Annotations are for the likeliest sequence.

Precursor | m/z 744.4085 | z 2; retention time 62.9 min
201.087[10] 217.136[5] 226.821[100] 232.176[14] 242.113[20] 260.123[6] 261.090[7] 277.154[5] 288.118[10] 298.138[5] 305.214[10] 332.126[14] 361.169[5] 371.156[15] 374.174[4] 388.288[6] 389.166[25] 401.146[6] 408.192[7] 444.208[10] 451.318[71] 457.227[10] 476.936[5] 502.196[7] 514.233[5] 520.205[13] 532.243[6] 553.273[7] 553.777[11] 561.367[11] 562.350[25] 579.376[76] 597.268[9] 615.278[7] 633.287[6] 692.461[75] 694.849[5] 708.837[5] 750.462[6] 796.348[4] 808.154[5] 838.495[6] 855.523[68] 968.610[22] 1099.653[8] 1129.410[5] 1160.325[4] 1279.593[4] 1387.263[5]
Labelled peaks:
451.318,y1 +K(+304.21)
579.376,y2 +Q
692.461,y3 +L
855.523,y4 +Y
968.610,y5 +L
1099.653,y6 +M
260.123,b3 +TSA
389.166,b4 +E
520.205,b5 +M
633.287,b6 +L
796.348,b7 +Y
561.367,y2-H2O
562.350,y2-NH3
838.495,y4-NH3
242.113,b3-H2O
371.156,b4-H2O
502.196,b5-H2O
615.278,b6-H2O
361.169,a4
201.087,internal-AE
261.090,internal-EM
277.154,internal-LY
288.118,internal-SAE
332.126,internal-AEM
374.174,internal-EML
408.192,internal-MLY
305.214,tag ion
Possible peptides:
- TSAEMLYLQK(+304.21) [99%]
Elemental formula: C60[13C]7H111N13[15N]2O20S
Calculated mass: 1486.8026 Da
Error: -0.1 ppm
Matched intensity: 69%
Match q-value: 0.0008

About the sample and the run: Protease: trypsin. Note that the instrument was Orbitrap Fusion Lumos.